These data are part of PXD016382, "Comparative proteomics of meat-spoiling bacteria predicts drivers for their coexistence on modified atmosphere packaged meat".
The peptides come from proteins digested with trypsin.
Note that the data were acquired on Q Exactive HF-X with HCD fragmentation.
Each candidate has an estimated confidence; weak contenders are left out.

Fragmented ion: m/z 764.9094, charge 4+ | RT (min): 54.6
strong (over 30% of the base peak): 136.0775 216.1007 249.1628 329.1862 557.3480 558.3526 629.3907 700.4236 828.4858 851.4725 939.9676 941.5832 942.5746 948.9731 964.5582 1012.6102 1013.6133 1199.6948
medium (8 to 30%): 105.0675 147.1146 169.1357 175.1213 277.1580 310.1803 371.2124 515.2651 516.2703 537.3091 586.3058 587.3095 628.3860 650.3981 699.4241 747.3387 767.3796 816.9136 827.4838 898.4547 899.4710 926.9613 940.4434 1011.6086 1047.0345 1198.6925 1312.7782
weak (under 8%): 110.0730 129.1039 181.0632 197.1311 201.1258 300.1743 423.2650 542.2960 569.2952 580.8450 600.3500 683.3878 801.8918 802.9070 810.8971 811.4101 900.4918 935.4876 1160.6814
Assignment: YITDKELANGYQHVYTPVLSNLNLYK
Probability: 0.90
Formula: C141H214N34O42
Precursor error: +14.1 ppm
Bond coverage: 12 of 25
Measured neutral mass: 3055.608 Da
Residues the ladder does not order: Y1-I2, T3-H13, P17-V18, S20-N21
Peak identities: 851.4725 y7 | 249.1628 a2 | 964.5582 y8 | 948.9731 b16++ | 939.9676 b16-H2O++ | 136.0775 Imm-Y | 277.1580 b2 | 1047.0345 b18++ | 816.9136 b14++ | 537.3091 y4 | 310.1803 y2 | 650.3981 y5 | 898.4547 b15++ | 767.3796 b13++ | 147.1146 y1 | 129.1039 y1-H2O | 580.8450 y10++ | 423.2650 y3 | 110.0730 Imm-H | 1160.6814 y10
Apparently also in the isolation window: SQIWALQAAPTALR (2+), giving 175.1213 y1 | 216.1007 b2 | 329.1862 b3 | 515.2651 b4 | 557.3480 y5 | 586.3058 b5 | 628.3860 y6 | 699.4241 y7 | 827.4838 y8 | 1011.6086 y10